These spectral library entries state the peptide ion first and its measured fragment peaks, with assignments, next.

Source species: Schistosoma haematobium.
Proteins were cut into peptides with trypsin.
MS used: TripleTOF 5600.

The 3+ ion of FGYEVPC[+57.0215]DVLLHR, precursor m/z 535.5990
1604.792  55 (prec) | 1458.795  4 | 1457.719  21 (y12) | 1400.702  12 (y11) | 1237.625  19 (y10) |
1219.620  7 (y10-H2O) | 1108.583  6 (y9) | 1069.597  4 | 1009.565  10 | 1009.530  100 |
1009.521  84 (y8) | 968.378  4 (b8) | 912.470  35 (y7) | 752.490  5 | 752.442  31 (y6) |
698.347  4 | 637.414  26 (y5) | 596.265  14 (b5) | 585.341  5 | 585.258  4 |
568.274  5 (a5) | 555.317  8 | 554.800  13 (y9 2+) | 551.250  6 | 538.342  40 (y4) |
521.303  4 | 505.296  9 | 497.201  13 (b4) | 479.191  4 (b4-H2O) | 472.182  15 (VPC[+57.0215]D internal) |
469.205  4 (a4) | 449.205  9 (GYEV internal) | 444.191  8 | 425.262  24 (y3) | 422.210  5 |
404.189  4 | 392.183  6 (YEV internal) | 375.127  4 | 373.117  29 (PC[+57.0215]D internal) | 368.160  11 (b3) |
350.159  5 | 350.133  25 (GYE internal) | 328.190  4 | 312.179  18 (y2) | 295.150  9 (y2-NH3) |
293.112  25 (YE internal) | 282.109  4 | 265.119  12 (YE-CO internal) | 259.136  5 | 258.090  12 (PC[+57.0215] internal) |
252.149  5 | 251.150  5 (LH internal) | 230.096  8 (PC[+57.0215]-CO internal) | 221.092  22 (GY internal) | 205.096  21 (b2) |
201.125  13 | 193.096  23 (GY-CO internal) | 183.113  4 | 177.101  11 (a2) | 175.119  17 (y1) |
136.075  35 (imm(Y)) | 120.080  64 (imm(F)) | 110.070  6 (imm(H)) | 86.097  7 (imm(L/I))
Estimated probability: 99%

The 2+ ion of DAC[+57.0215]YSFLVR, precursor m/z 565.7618
1479.656  8 | 1130.469  44 | 1129.551  20 | 1112.432  9 | 1025.489  8 |
945.459  10 | 944.468  68 (y7) | 944.429  7 | 887.409  14 | 807.439  7 |
786.456  12 | 784.458  11 | 784.431  80 (y6) | 784.391  8 | 739.270  8 |
708.386  7 | 701.335  7 | 621.368  100 (y5) | 548.429  7 | 548.229  9 |
534.339  26 (y4) | 525.178  7 | 496.159  10 | 464.209  7 | 462.228  7 |
437.182  8 | 435.183  8 | 411.136  7 | 393.123  10 | 387.272  11 (y3) |
387.252  8 | 380.168  11 | 348.194  13 (SFL internal) | 347.102  30 (b3) | 335.141  7 |
325.187  7 | 325.094  7 | 324.099  14 (C[+57.0215]Y internal) | 319.111  7 (a3) | 308.161  8 |
296.107  30 (C[+57.0215]Y-CO internal) | 293.217  7 | 288.206  9 | 274.183  13 (y2) | 261.157  9 (FL internal) |
256.093  8 | 251.094  16 | 235.122  8 | 235.106  10 (SF internal) | 226.082  7 |
216.099  10 | 207.114  12 (SF-CO internal) | 204.096  8 | 187.068  16 (b2) | 181.096  11 |
175.118  28 (y1) | 159.074  17 (a2) | 136.074  23 (imm(Y)) | 133.041  19 (imm(C(cam))) | 130.065  18 |
129.102  7 | 120.081  17 (imm(F)) | 87.057  8 | 86.097  30 (imm(L/I))
Estimated probability: 99%

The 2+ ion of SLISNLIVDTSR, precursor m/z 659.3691
1317.651  22 | 1117.620  29 (y10) | 1047.609  6 | 1005.553  23 | 1004.537  63 (y9) |
1004.496  19 | 988.510  7 | 987.491  14 | 918.495  16 | 917.510  12 (y8) |
803.458  23 (y7) | 710.323  5 | 690.415  8 | 690.377  100 (y6) | 643.313  5 |
638.341  6 | 628.365  9 (b6) | 612.352  7 | 611.341  6 (b6-NH3) | 610.355  9 (b6-H2O) |
587.288  6 | 577.332  13 | 577.296  63 (y5) | 498.260  14 (b5-NH3) | 481.260  6 |
480.245  7 | 479.245  6 | 478.225  19 (y4) | 478.206  5 | 461.203  6 (y4-NH3) |
431.197  5 | 428.251  10 (LISN internal) | 411.236  5 | 401.241  6 (b4) | 400.246  7 |
385.168  9 | 384.192  7 | 367.169  8 | 363.199  27 (y3) | 341.218  9 (NLI internal) |
316.143  5 | 315.166  24 (ISN internal) | 314.211  13 (b3) | 297.155  6 (ISN-H2O internal) | 283.154  7 |
270.144  7 | 263.148  7 | 262.154  5 (y2) | 254.143  8 | 245.126  9 (y2-NH3) |
229.133  6 | 227.176  6 (LI internal) | 217.136  6 | 213.163  7 | 202.082  20 (SN internal) |
201.123  54 (b2) | 200.141  7 | 175.123  7 | 173.145  5 | 173.128  41 (a2) |
147.114  5 | 136.078  5 | 87.057  5 (imm(N)) | 86.096  28 (imm(L/I))
Estimated probability: 99%

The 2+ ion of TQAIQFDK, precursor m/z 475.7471
950.495  25 (prec) | 933.473  7 | 915.469  3 | 872.420  11 | 849.445  3 (y7) |
832.421  12 (y7-NH3) | 831.438  8 (y7-H2O) | 721.390  100 (y6) | 650.350  23 (y5) | 615.306  2 |
575.284  2 | 538.247  2 | 537.267  19 (y4) | 520.241  18 (y4-NH3) | 519.256  6 (y4-H2O) |
504.244  2 (IQFD internal) | 501.244  2 | 466.745  3 (prec-H2O 2+) | 460.259  3 | 424.216  2 |
414.236  2 (b4) | 409.210  28 (y3) | 391.200  2 (y3-H2O) | 391.163  8 (QFD internal) | 374.134  3 |
373.153  6 | 336.160  2 | 313.188  15 (QAI internal) | 301.150  13 (b3) | 296.162  2 |
283.141  2 (b3-H2O) | 276.136  2 (QF internal) | 268.167  3 | 266.113  2 | 262.141  16 (y2) |
259.109  2 | 258.125  3 | 248.139  4 (QF-CO internal) | 245.111  1 (y2-NH3) | 244.128  3 (y2-H2O) |
242.150  6 (IQ internal) | 231.133  1 | 230.113  43 (b2) | 226.119  4 | 223.070  2 |
213.087  3 (b2-NH3) | 212.102  6 (b2-H2O) | 203.110  1 | 202.117  2 (a2) | 195.077  18 |
186.087  2 | 185.129  4 (AI internal) | 182.093  1 | 178.049  3 | 157.133  3 (AI-CO internal) |
147.112  6 (y1) | 130.087  3 (y1-NH3) | 129.101  5 (y1-H2O) | 120.080  1 (imm(F)) | 119.081  22 |
101.071  7 (imm(Q)) | 86.097  6 (imm(L/I)) | 84.081  4 (imm(K-NH3)) | 84.045  5 (imm(Q-NH3))
Estimated probability: 99%

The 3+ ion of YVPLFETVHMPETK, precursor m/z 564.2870
1582.737  49 | 1567.745  19 | 1428.714  50 (y12) | 1428.704  62 | 1331.669  19 (y11) |
1219.571  11 | 1218.595  29 (y10) | 1192.593  10 | 1181.586  12 | 1127.614  32 |
1072.507  14 | 963.451  9 | 956.486  10 | 942.475  11 (y8) | 841.409  9 (y7) |
745.332  16 | 715.363  30 | 714.874  35 (y12 2+) | 680.342  12 | 679.360  12 |
669.363  9 | 615.321  11 | 614.299  10 | 610.804  10 | 608.291  11 |
605.293  14 (y5) | 596.310  9 | 571.294  12 | 528.573  19 | 526.299  11 |
487.250  13 | 477.917  11 | 476.933  10 | 475.253  10 | 474.258  44 (y4) |
473.251  9 | 460.197  10 | 456.245  10 (y4-H2O) | 441.250  10 | 430.215  9 |
395.213  12 | 377.195  9 | 358.219  12 | 338.194  9 | 304.155  9 |
277.115  9 | 263.138  16 (b2) | 261.150  16 | 249.158  14 | 249.119  9 |
248.160  16 (y2) | 247.107  25 | 237.143  9 | 235.164  13 | 235.143  100 (a2) |
211.146  26 | 201.114  9 | 185.128  9 | 183.165  9 | 183.149  22 |
175.117  10 | 136.074  55 (imm(Y)) | 120.080  17 (imm(F)) | 86.099  13 (imm(L/I))
Estimated probability: 99%

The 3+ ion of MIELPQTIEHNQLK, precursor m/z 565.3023
1562.862  18 (y13) | 1449.771  59 (y12) | 1431.777  11 (y12-H2O) | 1321.735  16 | 1207.658  6 |
1207.638  68 (y10) | 1189.631  9 (y10-H2O) | 1129.601  29 | 1110.605  6 (y9) | 1094.547  9 |
1093.553  5 (y9-NH3) | 982.527  32 (y8) | 925.406  5 | 881.505  9 | 868.455  11 |
868.414  7 | 867.448  9 | 843.368  5 | 779.411  6 | 768.402  16 (y6) |
725.422  7 | 717.377  7 | 706.355  9 (PQTIEH internal) | 660.888  6 | 640.363  6 |
639.371  6 | 604.845  7 | 557.326  6 | 556.291  6 | 547.238  6 |
540.268  6 | 539.300  6 | 538.266  7 | 534.265  10 | 502.304  7 (y4) |
501.247  7 | 374.172  10 (b3) | 363.155  8 | 362.158  6 | 353.186  6 |
327.169  7 (PQT internal) | 324.102  7 | 309.157  6 (PQT-H2O internal) | 288.206  5 | 261.163  6 |
260.201  7 (y2) | 246.139  6 | 245.130  17 (b2) | 243.138  12 (y4-NH3 2+) | 233.165  6 |
226.121  15 (PQ internal) | 219.124  5 | 217.137  100 (a2) | 215.140  20 (TI internal) | 213.159  6 |
201.123  6 | 173.128  8 | 172.117  16 | 147.116  6 | 136.079  7 |
120.080  10 | 110.072  6 (imm(H)) | 104.053  13 (imm(M)) | 86.096  15 (imm(L/I))
Estimated probability: 99%